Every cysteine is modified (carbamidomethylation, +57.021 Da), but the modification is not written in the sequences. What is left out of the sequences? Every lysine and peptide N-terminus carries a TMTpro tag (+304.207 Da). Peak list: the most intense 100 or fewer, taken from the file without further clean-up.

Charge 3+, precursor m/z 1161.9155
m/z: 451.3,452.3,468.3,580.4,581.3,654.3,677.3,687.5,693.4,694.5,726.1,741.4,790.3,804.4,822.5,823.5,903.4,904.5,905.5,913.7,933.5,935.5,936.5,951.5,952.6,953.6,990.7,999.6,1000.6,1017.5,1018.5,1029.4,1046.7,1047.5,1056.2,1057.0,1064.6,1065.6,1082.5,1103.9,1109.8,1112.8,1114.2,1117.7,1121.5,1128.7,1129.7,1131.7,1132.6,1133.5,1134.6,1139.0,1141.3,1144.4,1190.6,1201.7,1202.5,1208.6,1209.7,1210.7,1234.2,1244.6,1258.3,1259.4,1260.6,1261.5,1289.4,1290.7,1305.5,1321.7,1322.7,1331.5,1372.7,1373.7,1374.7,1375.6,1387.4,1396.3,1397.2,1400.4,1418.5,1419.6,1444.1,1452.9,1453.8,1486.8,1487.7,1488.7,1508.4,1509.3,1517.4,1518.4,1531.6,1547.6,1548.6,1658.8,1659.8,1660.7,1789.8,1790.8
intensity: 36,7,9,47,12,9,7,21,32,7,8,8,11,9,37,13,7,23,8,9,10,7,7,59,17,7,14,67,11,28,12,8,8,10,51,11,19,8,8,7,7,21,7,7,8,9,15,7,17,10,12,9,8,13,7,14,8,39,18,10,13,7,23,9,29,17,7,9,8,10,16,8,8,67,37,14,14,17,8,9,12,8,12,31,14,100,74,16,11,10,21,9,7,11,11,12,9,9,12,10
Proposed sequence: YGESYLDQILN[Deamidated]GMDEELGSLEELEK
Chance of being right: 85%
Modified residues: deamidation on N11 | Calculated mass: 3482.7148 Da | Precursor mass error: +2.8 ppm | Share of listed intensity explained: 73% | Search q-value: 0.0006 | Protein match: Ankyrin-1 (ANK1, P16157) | Protein positions: 1024-1048 | Organism: Homo sapiens | Measured neutral mass: 3482.725 Da
Matched peaks:
* 451.3 = y1
* 452.3 = y1 isotope
* 468.3 = b1
* 580.4 = y2
* 581.3 = y2 isotope
* 654.3 = b3
* 693.4 = y3
* 694.5 = y3 isotope
* 726.1 = y10++
* 741.4 = b4
* 804.4 = y4-H2O
* 822.5 = y4
* 823.5 = y4 isotope
* 904.5 = b5 or y13-H2O++
* 913.7 = y13++
* 951.5 = y5
* 952.6 = y5 isotope
* 999.6 = y15++
* 1017.5 = b6 or b15++
* 1056.2 = y16++
* 1064.6 = y6
* 1065.6 = y6 isotope
* 1082.5 = b16++
* 1112.8 = y17++
* 1129.7 = b17-H2O++
* 1132.6 = b7
* 1133.5 = b7 isotope
* 1134.6 = y7-NH3
* 1139.0 = b17++
* 1190.6 = y8-H2O
* 1201.7 = b19-H2O++
* 1208.6 = y8
* 1209.7 = y8 isotope
* 1234.2 = y19++
* 1258.3 = b20-H2O++
* 1260.6 = b8
* 1261.5 = b8 isotope
* 1290.7 = y20++
* 1321.7 = y9
* 1322.7 = b21-H2O++
* 1331.5 = b21++
* 1372.7 = y21++
* 1373.7 = b9
* 1374.7 = b9 isotope
* 1396.3 = b22++
* 1452.9 = b23++
* 1486.8 = b10
* 1487.7 = b10 isotope
* 1508.4 = b24-H2O++ or y24++
* 1517.4 = b24++
* 1658.8 = b12
* 1659.8 = b12 isotope
* 1789.8 = b13
* 1790.8 = b13 isotope

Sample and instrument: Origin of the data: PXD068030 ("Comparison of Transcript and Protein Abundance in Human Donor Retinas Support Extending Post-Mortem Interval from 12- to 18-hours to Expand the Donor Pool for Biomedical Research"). The sample was sourced from Homo sapiens. Conditions of this sample: material: retina (macular punch inferior to fovea); mixed in multiplex: post-mortem interval 12 h and 18 h, 7 donors; fraction: high pH fraction 21% acetonitrile. For digestion, trypsin was used. Mass spectrometer: Orbitrap Eclipse. Fragmentation method: CID. Fragments were measured at unit resolution, so match them within 0.5 m/z.